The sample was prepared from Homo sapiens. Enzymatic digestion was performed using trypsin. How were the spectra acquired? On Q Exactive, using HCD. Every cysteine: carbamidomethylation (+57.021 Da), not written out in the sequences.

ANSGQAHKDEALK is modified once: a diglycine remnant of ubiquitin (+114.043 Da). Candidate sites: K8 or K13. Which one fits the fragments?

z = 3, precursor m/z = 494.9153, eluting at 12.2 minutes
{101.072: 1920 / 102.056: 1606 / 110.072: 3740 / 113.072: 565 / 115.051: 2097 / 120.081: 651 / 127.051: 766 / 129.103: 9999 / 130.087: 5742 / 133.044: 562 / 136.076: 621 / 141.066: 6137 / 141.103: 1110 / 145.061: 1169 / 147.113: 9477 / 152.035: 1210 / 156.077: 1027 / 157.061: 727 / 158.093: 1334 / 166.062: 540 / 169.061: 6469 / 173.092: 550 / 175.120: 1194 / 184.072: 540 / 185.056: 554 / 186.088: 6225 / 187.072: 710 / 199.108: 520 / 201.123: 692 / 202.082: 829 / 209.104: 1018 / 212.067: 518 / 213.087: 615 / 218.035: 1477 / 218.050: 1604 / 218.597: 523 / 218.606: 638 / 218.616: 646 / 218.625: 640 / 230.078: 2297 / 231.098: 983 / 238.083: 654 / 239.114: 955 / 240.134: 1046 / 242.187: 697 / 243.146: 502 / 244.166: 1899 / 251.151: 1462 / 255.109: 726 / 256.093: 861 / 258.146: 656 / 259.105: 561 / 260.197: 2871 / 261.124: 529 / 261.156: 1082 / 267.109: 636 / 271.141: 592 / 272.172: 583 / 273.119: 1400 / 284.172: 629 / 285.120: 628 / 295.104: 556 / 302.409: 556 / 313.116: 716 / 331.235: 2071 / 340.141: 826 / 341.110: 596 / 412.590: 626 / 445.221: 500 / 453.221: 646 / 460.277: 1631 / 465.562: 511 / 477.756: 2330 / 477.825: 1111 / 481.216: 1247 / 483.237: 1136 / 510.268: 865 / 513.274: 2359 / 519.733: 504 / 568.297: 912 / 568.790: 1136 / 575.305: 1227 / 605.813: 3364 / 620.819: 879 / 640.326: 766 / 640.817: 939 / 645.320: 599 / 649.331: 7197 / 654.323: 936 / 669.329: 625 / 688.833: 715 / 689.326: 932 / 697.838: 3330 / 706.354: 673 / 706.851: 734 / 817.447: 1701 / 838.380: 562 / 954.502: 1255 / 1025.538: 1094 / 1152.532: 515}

Result: site K8, ANSGQAHK[GG]DEALK. K8, not K13, is consistent with y1 at 147.113, y2 at 260.197 and y3 at 331.235.

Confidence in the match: 0.99
Peak identities: 147.11 = y1, 260.20 = y2, 331.24 = y3, 460.28 = y4, 575.31 = y5, 817.45 = y6, 954.50 = y7, 477.76 = y7++, 1025.54 = y8, 513.27 = y8++, 605.81 = y10++, 649.33 = y11++, 706.35 = y12++, 186.09 = b2, 273.12 = b3, 129.10 = y1-H2O, 130.09 = y1-NH3, 242.19 = y2-H2O, 568.30 = y9-H2O++, 568.79 = y9-NH3++, 640.33 = y11-H2O++, 640.82 = y11-NH3++, 697.84 = y12-NH3++, 169.06 = b2-NH3, 255.11 = b3-H2O, 256.09 = b3-NH3, 313.12 = b4-NH3, 158.09 = a2, 127.05 = internal SG-H2O, 145.06 = internal SG, 184.07 = internal NS-H2O, 202.08 = internal NS, 209.10 = internal AH, 259.11 = internal NSG, 101.07 = imm. Q, 102.06 = imm. E, 110.07 = imm. H, 706.85 = y12++ isotope